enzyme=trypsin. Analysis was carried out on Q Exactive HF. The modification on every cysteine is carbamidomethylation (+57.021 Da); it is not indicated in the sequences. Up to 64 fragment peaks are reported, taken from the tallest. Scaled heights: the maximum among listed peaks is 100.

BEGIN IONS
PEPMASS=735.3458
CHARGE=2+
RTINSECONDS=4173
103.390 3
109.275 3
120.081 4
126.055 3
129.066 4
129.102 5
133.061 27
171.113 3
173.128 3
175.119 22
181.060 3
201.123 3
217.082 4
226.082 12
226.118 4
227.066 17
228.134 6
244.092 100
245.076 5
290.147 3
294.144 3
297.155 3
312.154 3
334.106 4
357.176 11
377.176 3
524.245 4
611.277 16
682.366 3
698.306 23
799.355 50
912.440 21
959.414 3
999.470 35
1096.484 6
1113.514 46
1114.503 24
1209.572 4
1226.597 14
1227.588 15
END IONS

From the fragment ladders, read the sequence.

The precursor appears at m/z 735.3458 with charge 2+; its neutral mass is 1468.677 Da.

With water plus a proton (19.018) as the starting point, the y ladder from the C-terminus reads:
y1 175.119: +156.101 = R
y2 290.147: +115.028 = D
y3 377.176: +87.029 = S
y4 524.245: +147.069 = F
y5 611.277: +87.032 = S
y6 698.306: +87.029 = S
y7 799.355: +101.049 = T
y8 912.440: +113.085 = L/I
y9 999.470: +87.030 = S
y10 1113.514: +114.044 = N
y11 1226.597: +113.083 = L/I
Difference between MH+ and the last y ion: 243.09 = a gap (could be D + Q, or E + N, or G + W, in either order)

Starting from a proton (1.007), the b series reads from the N-terminus:
b2 244.092: +243.085 = a gap (could be D + Q, or E + N, or G + W, in either order)
b3 357.176: +113.084 = L/I

Putting the steps together: <gap 243.085>LNSLTSSFSDR. This is not a full sequence. L = Leu or Ile.

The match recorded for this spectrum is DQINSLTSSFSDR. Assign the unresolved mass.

DQ weighs 243.086, for the gap of 243.085.
Total: 1468.679 Da calculated, 1468.677 Da from the precursor.

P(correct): 99%
Peak assignments:
y1 175.119
y2 290.147
y3 377.176
y4 524.245
y5 611.277
y6 698.306
y7 799.355
y8 912.440
y9 999.470
y10 1113.514
y11 1226.597
b2 244.092
b3 357.176
y10-17 1096.484
y11-17 1209.572
b2-18 226.082
b2-17 227.066
int SL-28 173.128
int SL 201.123
int IN 228.134
imm. F 120.081